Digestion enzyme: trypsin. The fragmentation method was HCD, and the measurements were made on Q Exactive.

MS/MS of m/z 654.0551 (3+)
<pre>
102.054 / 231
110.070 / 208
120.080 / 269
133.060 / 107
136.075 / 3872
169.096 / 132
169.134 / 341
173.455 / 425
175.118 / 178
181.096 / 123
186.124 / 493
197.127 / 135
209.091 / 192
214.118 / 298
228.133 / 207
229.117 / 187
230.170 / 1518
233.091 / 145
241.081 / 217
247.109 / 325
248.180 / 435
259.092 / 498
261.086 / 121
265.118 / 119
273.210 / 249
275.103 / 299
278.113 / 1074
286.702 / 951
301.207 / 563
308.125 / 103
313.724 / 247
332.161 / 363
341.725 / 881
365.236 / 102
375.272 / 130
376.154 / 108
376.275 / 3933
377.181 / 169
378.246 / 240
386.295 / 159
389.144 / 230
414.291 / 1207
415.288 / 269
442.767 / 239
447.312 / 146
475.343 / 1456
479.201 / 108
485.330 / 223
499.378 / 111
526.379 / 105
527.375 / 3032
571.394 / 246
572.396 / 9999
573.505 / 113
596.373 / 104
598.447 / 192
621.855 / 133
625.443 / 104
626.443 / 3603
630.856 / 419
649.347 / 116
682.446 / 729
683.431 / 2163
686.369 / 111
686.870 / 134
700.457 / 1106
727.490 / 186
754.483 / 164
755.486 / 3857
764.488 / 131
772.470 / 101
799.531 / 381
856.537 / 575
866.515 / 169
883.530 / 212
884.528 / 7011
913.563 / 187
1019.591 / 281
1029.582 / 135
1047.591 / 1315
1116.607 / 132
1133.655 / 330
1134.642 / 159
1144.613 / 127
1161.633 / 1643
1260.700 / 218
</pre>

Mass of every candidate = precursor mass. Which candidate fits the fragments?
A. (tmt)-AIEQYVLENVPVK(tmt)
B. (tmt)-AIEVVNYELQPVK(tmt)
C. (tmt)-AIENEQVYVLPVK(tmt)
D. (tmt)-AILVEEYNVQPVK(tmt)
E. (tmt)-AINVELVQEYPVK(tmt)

(tmt)-AILVEEYNVQPVK(tmt), listed as D.

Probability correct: 99%
Fragment matches:
E immonium	102.054
Y immonium	136.075
internal PV-CO	169.134
internal NV-CO	186.124
internal PV	197.127
internal NV	214.118
internal VQ	228.133
internal VE	229.117
cleaved tag	230.170
internal EE-H2O	241.081
internal EE	259.092
a(1)+	273.210
internal YN	278.113
y(3)++	286.702
b(1)+	301.207
y(1)+	376.275
internal YNV	377.181
a(2)+	386.295
b(2)+	414.291
y(2)+	475.343
a(3)+	499.378
b(3)+	527.375
y(3)+	572.396
a(4)+	598.447
b(4)+	626.443
y(4)-H2O+	682.446
y(4)-NH3+	683.431
y(4)+	700.457
a(5)+	727.490
b(5)+	755.486
a(6)+	856.537
b(6)-H2O+	866.515
b(6)+	884.528
y(6)+	913.563
a(7)+	1019.591
b(7)-H2O+	1029.582
b(7)+	1047.591
b(8)-NH3+	1144.613
b(8)+	1161.633
b(9)+	1260.700